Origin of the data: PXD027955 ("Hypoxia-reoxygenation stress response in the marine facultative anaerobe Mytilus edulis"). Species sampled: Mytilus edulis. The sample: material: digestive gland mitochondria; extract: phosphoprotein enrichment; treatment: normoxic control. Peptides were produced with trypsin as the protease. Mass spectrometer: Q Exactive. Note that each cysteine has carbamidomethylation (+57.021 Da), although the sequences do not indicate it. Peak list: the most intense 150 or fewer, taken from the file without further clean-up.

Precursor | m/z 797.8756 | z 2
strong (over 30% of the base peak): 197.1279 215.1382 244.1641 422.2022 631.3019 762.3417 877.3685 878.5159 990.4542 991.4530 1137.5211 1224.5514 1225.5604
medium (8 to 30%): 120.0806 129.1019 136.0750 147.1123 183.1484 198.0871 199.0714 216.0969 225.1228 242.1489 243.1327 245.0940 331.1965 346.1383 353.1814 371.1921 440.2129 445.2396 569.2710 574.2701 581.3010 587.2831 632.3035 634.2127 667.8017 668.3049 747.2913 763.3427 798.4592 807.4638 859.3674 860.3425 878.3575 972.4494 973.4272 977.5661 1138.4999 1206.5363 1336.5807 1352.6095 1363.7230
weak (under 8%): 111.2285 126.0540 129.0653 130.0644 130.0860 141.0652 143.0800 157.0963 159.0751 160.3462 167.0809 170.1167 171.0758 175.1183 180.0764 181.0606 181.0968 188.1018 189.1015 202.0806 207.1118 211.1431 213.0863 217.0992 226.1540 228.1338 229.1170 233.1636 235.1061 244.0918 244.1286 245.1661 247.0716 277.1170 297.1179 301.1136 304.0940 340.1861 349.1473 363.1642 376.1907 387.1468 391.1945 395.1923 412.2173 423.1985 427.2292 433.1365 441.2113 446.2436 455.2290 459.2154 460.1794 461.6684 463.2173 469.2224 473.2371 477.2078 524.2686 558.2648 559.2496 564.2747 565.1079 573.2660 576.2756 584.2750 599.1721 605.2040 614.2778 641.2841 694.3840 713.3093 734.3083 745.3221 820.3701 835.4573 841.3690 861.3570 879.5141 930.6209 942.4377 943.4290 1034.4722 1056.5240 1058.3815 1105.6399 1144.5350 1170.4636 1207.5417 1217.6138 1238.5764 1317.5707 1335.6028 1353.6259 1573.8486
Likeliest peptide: ELQSFIDMGENSPK
Confidence in the match: 99%
Also possible: none
Mods: none
Molecular formula: C68H107N17O25S
Calculated monoisotopic mass: 1593.7345 Da
Matched intensity: 62%
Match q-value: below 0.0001
Protein: PTGR3 (MEDL_757, A0A8S3PQQ4)
Protein positions: 601-614
Species: Mytilus edulis
Precursor neutral mass: 1593.737 Da
Marked peaks:
imm. F	120.0806
y1-H2O	129.1019
y1-NH3	130.0860
y1	147.1123
internal QS-CO	188.1018
internal QS-H2O	198.0871
internal NS	202.0806
internal SF-CO	207.1118
a2	215.1382
internal QS	216.0969
internal QS 13C	217.0992
b2-H2O	225.1228
y2-H2O	226.1540
internal ID	229.1170
internal SF	235.1061
internal LQ	242.1489
b2	243.1327
internal EN	244.0918
y2	244.1641
y2 13C	245.1661
internal DM	247.0716
internal GEN	301.1136
internal DMG	304.0940
y3	331.1965
b3-H2O	353.1814
internal QSF	363.1642
b3	371.1921
y4-H2O	427.2292
internal DMGE	433.1365
b4-H2O	440.2129
y4	445.2396
y4 13C	446.2436
internal SFID	463.2173
b5-H2O	587.2831
y6-NH3	614.2778
y6	631.3019
y6 13C	632.3035
y12-H2O++	667.8017
y12-H2O++ 13C	668.3049
y7-NH3	745.3221
y7	762.3417
y7 13C	763.3427
y8-NH3	860.3425
y8	877.3685
y9-H2O	972.4494
y9-NH3	973.4272
y9	990.4542
y9 13C	991.4530
y10	1137.5211
y11-H2O	1206.5363
y11-H2O 13C	1207.5417
y11	1224.5514
y11 13C	1225.5604
y12	1352.6095